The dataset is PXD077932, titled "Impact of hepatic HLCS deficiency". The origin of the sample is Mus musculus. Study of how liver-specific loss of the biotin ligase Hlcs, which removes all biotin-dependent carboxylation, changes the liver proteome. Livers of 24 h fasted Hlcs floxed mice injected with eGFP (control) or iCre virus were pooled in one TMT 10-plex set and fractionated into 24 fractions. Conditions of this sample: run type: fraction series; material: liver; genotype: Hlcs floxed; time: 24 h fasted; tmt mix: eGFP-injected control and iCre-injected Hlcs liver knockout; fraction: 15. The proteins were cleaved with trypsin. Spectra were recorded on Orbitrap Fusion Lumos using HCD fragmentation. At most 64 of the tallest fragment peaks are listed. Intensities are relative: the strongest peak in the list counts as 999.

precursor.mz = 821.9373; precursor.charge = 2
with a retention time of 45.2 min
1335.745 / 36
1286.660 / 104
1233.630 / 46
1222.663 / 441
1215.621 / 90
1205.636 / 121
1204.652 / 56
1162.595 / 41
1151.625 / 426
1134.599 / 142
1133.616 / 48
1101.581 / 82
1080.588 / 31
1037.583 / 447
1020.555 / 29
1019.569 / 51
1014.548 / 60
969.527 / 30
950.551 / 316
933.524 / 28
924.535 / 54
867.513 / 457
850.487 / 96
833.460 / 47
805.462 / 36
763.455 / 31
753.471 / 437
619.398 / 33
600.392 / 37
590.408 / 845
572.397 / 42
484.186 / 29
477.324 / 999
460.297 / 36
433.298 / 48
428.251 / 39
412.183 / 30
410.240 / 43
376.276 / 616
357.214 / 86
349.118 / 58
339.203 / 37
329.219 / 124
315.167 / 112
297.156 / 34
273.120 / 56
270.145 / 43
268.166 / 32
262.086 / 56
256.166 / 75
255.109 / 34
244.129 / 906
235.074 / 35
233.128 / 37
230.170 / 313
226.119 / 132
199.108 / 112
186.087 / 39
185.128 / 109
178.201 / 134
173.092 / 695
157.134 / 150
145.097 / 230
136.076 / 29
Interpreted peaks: 136.08: immonium Y | 145.10: a2 | 157.13: internal AI-CO | 173.09: b2 | 185.13: internal AI | 186.09: internal AN | 226.12: b3-H2O | 230.17: intact tag | 235.07: internal SM[Oxidation] | 244.13: b3 | 255.11: internal ANS-H2O | 256.17: internal AAI | 262.09: internal M[Oxidation]N | 273.12: internal ANS | 329.22: a4 | 339.20: b4-H2O | 349.12: internal NSM[Oxidation] | 357.21: b4 | 376.28: y1 | 410.24: b5-H2O | 428.25: b5 | 460.30: y2-NH3 | 477.32: y2 | 572.40: y3-H2O | 590.41: y3 | 753.47: y4 | 850.49: y5-NH3 | 867.51: y5 | 950.55: y6-CH4SO | 1014.55: y6 | 1037.58: y7-CH4SO | 1101.58: y7 | 1151.63: y8-CH4SO | 1215.62: y8 | 1222.66: y9-CH4SO | 1286.66: y9 | 1335.75: y10-CH4SO
Candidate: TAAIANSM[Oxidation]NYLTK[TMT6plex]
Match confidence: high, 99%
Other candidates: none
Modifications: oxidation on M8 and a TMT 6/10/11-plex tag on K13
Molecular formula: C68[13C]4H120N17[15N]O23S
Monoisotopic mass: 1641.8599 Da
Matched intensity: 86%
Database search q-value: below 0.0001
Protein: UDP-glucose:glycoprotein glucosyltransferase 1 (Uggt1, Q6P5E4)
Location: 732-744
Precursor neutral mass: 1641.860 Da
Residues whose order the peaks leave open: T1-A2